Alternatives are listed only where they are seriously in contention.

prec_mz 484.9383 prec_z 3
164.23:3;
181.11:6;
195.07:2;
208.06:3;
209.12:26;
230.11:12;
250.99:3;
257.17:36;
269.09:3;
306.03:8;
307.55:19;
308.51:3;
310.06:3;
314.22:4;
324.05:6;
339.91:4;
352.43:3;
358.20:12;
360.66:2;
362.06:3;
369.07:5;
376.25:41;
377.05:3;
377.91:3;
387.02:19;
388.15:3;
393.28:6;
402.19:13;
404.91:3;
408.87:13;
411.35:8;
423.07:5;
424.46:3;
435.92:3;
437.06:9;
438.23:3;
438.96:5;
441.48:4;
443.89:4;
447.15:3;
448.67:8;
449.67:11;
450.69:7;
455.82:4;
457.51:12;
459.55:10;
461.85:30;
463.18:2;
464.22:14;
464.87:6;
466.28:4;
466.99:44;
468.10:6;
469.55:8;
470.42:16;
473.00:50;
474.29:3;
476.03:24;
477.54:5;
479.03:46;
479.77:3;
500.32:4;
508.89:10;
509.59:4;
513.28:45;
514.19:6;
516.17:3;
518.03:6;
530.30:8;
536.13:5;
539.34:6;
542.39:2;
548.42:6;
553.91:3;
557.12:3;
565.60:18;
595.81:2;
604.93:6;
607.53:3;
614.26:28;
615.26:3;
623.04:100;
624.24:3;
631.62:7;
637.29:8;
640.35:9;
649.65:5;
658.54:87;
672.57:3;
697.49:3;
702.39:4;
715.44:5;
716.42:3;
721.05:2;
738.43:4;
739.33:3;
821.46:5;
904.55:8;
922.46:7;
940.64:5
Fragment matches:
  376.25 y(1)
  513.28 y(2)
  257.17 y(2)^2
  614.26 y(3)
  715.44 y(4)
  408.87 y(5)^2
  459.55 y(6)^2
  508.89 y(7)^2
  565.60 y(8)^2
  623.04 y(9)^2
  658.54 y(10)^2
  209.12 b(2)
  324.05 b(3)
  437.06 b(4)
  637.29 b(6)
  738.43 b(7)
  306.03 b(3)-18
  461.85 b(9)-18^2
  181.11 a(2)
  358.20 y(1)-18 or y(4)^2
  479.03 parent-18^3
  438.23 b(4) M+1
  514.19 y(2) M+1
  615.26 y(3) M+1
  716.42 y(4) M+1
Best hit: HADIVTTTTHK[TMT6plex] (99%)
Chemical formula: C60[13C]4H106N17[15N]O20; Theoretical neutral mass: 1451.7935 Da; Bond coverage: 10 of 10; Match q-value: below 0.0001; Source protein: Serine hydroxymethyltransferase, mitochondrial (SHMT2, P34897); Protein positions: 270-280; Organism: Homo sapiens; Observed mass: 1451.793 Da; Order taken from the database: none

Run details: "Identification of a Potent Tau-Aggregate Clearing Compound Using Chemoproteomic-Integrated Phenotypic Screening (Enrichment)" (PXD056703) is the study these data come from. The sample originates from Homo sapiens. Sample details: strain: SH-SY5Y; material: cell lysate; extract: streptavidin enrichment of probe-labelled proteins. Proteolytic enzyme: trypsin. Measured on Orbitrap Fusion Lumos (CID). Fragment m/z values are accurate only to about 0.5.